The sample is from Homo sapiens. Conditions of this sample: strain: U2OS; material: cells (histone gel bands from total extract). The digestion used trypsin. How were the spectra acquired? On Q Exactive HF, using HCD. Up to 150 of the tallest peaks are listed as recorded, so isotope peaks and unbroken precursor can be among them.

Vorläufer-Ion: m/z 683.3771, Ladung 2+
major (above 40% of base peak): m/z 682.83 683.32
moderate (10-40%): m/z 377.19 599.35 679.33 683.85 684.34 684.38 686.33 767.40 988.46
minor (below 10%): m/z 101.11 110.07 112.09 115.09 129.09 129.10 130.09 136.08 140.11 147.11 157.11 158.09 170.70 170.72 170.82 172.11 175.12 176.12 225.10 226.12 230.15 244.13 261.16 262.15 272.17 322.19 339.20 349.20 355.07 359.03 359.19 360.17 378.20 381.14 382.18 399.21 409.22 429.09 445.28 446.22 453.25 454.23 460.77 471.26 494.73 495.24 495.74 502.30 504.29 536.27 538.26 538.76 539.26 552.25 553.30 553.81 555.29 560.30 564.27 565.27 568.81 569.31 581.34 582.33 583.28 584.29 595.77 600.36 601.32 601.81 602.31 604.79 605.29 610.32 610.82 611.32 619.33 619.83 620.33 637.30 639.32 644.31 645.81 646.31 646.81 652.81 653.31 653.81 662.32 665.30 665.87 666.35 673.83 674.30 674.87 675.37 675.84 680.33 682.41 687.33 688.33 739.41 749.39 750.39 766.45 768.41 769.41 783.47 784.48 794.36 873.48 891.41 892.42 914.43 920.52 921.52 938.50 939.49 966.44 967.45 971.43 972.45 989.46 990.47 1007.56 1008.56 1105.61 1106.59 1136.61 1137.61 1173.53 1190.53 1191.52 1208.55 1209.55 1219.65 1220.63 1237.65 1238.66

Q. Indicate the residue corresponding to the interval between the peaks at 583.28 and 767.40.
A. The residue matching the gap of 184.12 is lysine (K) with propionylation, residue mass 184.12.

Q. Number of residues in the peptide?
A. 11 residues long.

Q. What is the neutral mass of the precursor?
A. Evaluating 2 × (m/z − 1.00728) gives 1364.740 Da.

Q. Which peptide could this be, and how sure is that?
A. KTESHK[Propionyl]PGK[Propionyl]NK
Certainty: fairly confident, 90%

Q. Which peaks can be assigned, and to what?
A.
* 147.11 = y1
* 261.16 = y2
* 445.28 = y3
* 502.30 = y4
* 599.35 = y5
* 783.47 = y6
* 920.52 = y7
* 460.77 = y7 2+
* 1007.56 = y8
* 504.29 = y8 2+
* 1136.61 = y9
* 568.81 = y9 2+
* 1237.65 = y10
* 619.33 = y10 2+
* 230.15 = b2
* 359.19 = b3
* 446.22 = b4
* 583.28 = b5
* 767.40 = b6
* 1105.61 = b9
* 553.30 = b9 2+
* 1219.65 = b10
* 610.32 = b10 2+
* 129.10 = y1-H2O
* 130.09 = y1-NH3
* 244.13 = y2-NH3
* 582.33 = y5-NH3
* 766.45 = y6-NH3
* 1220.63 = y10-NH3
* 565.27 = b5-H2O
* 749.39 = b6-H2O
* 601.32 = b10-H2O 2+
* 101.11 = a1
* 555.29 = a5
* 739.41 = a6
* 674.87 = precursor-NH3 2+
* 225.10 = int(SH)
* 322.19 = int(HK[Propionyl])
* 339.20 = int(K[Propionyl]PG)
* 409.22 = int(SHK[Propionyl])
* 538.26 = int(ESHK[Propionyl])
* 110.07 = immonium H
* 539.26 = int(ESHK[Propionyl]) 13C
* 553.81 = b9 2+ 13C
* 569.31 = y9 2+ 13C
* 584.29 = b5 13C
* 600.36 = y5 13C
* 601.81 = b10-H2O 2+ 13C
* 602.31 = b10-H2O 2+ 13C2
* 610.82 = b10 2+ 13C
* 611.32 = b10 2+ 13C2
* 619.83 = y10 2+ 13C
* 620.33 = y10 2+ 13C2
* 675.37 = precursor-NH3 2+ 13C
* 750.39 = b6-H2O 13C
* 768.41 = b6 13C
* 769.41 = b6 13C2
* 784.48 = y6 13C
* 921.52 = y7 13C
* 1008.56 = y8 13C
* 1137.61 = y9 13C
* 1238.66 = y10 13C